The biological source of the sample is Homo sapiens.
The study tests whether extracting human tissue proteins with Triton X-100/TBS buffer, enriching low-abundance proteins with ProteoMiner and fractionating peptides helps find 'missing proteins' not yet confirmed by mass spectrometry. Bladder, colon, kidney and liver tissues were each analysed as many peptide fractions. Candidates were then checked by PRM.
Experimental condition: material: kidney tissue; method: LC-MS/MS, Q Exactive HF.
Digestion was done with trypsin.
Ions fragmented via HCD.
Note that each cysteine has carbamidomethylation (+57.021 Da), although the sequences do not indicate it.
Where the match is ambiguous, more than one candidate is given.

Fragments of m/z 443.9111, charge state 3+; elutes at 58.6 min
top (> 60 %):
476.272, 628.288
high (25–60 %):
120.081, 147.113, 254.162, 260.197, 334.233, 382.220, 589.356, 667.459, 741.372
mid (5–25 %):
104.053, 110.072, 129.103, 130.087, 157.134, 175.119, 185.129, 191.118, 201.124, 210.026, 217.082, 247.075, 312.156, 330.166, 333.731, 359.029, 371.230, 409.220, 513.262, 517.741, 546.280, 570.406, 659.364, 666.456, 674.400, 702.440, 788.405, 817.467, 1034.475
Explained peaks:
m/z 104.053: Imm-M
m/z 129.103: y1-H2O
m/z 130.087: y1-NH3
m/z 147.113: y1
m/z 201.124: int. IS
m/z 217.082: int. SE
m/z 247.075: int. MD
m/z 254.162: b2
m/z 260.197: y2
m/z 312.156: int. ISE-H2O
m/z 330.166: int. ISE
m/z 371.230: y3-H2O
m/z 382.220: b3
m/z 476.272: y4
m/z 513.262: b4
m/z 589.356: y5
m/z 628.288: b5
m/z 702.440: y6
m/z 741.372: b6
m/z 817.467: y7
Call: RPQMDLISELK
Chance of being right: 99%
PTMs: none | Chemical formula: C57H100N16O18S | Theoretical neutral mass: 1328.7122 Da | Matched intensity: 63% | Observed mass: 1328.711 Da | Order not shown by the fragments: R1-P2, S8-E9